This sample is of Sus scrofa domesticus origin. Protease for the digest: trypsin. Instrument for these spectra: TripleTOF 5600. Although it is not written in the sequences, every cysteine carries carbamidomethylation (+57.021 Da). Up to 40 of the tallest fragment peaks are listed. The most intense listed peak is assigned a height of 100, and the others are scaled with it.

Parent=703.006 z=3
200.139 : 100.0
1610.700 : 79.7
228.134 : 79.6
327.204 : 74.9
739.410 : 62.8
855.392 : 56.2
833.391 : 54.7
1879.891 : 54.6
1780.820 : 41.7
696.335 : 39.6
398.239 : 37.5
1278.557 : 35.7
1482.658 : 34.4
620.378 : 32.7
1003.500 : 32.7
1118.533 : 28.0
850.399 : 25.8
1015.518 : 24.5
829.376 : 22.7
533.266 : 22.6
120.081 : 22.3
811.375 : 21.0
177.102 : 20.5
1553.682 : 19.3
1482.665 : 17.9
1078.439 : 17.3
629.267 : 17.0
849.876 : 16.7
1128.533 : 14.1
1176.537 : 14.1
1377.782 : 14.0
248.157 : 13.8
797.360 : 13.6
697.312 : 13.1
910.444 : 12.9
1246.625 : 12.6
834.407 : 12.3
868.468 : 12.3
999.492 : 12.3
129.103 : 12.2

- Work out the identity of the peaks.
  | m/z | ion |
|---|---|
| 248.157 | y2 +TK |
| 533.266 | y5 +GNN |
| 696.335 | y6 +Y |
| 833.391 | y7 +H |
| 1003.500 | y9 +GL |
| 1118.533 | y10 +D |
| 1278.557 | y11 +C |
| 1482.658 | y13 +GF |
| 1553.682 | y14 +A |
| 1610.700 | y15 +G |
| 855.392 | y16 2+ +V |
| 1780.820 | y17 +A |
| 1879.891 | y18 +V |
| 228.134 | b2 +NI |
| 327.204 | b3 +V |
| 398.239 | b4 +A |
| 129.103 | y1-H2O |
| 200.139 | a2 |
| 120.081 | immonium F |

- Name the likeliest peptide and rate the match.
  1) NIVAVGAGFCDGLHYGNNTK - very strong